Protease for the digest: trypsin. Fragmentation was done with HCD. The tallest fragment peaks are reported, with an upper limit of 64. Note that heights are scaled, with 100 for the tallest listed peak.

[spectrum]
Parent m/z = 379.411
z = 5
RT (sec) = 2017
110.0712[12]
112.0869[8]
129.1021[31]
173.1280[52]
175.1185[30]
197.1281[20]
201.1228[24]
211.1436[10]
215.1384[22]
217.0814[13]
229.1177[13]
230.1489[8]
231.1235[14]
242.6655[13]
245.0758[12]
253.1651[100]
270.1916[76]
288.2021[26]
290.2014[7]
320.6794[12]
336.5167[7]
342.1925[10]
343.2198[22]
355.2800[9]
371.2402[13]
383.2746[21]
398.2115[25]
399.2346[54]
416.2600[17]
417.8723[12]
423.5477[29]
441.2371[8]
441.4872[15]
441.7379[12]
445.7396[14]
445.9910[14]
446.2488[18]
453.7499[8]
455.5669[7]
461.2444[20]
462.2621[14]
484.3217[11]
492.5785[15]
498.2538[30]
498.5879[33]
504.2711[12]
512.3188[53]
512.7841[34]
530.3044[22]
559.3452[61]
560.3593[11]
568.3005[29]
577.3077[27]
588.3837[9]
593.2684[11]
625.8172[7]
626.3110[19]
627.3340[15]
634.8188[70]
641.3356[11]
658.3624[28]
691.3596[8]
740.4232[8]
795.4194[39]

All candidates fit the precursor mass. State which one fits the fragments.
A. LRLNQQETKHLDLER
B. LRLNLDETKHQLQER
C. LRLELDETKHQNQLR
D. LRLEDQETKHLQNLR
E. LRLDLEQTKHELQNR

LRLELDETKHQNQLR, candidate C. Tally of matched b and y ions: 4 for A, 3 for B, 19 for C, 10 for D and 6 for E.

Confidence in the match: 0.99
Peaks accounted for: 110.0712 is Imm-H | 112.0869 is Imm-R-NH3 | 175.1185 is y1 | 201.1228 is int(LD-CO) | 217.0814 is int(DE-CO) | 229.1177 is int(LD) | 230.1489 is int(TK) | 245.0758 is int(DE) | 253.1651 is b2-NH3 | 270.1916 is b2 | 288.2021 is y2 | 342.1925 is y8 3+ | 355.2800 is a3 | 383.2746 is b3 | 398.2115 is y6 2+ | 399.2346 is y3-NH3 | 416.2600 is y3 | 423.5477 is y10 3+ | 453.7499 is y7-NH3 2+ | 461.2444 is y11 3+ | 462.2621 is y7 2+ | 484.3217 is a4 | 504.2711 is y8-NH3 2+ | 512.3188 is b4 | 512.7841 is y8 2+ | 530.3044 is y4 | 568.3005 is y9-H2O 2+ | 577.3077 is y9 2+ | 625.8172 is y10-H2O 2+ | 626.3110 is y10-NH3 2+ | 634.8188 is y10 2+ | 641.3356 is y5-NH3 | 658.3624 is y5 | 691.3596 is y11 2+ | 740.4232 is b6 | 795.4194 is y6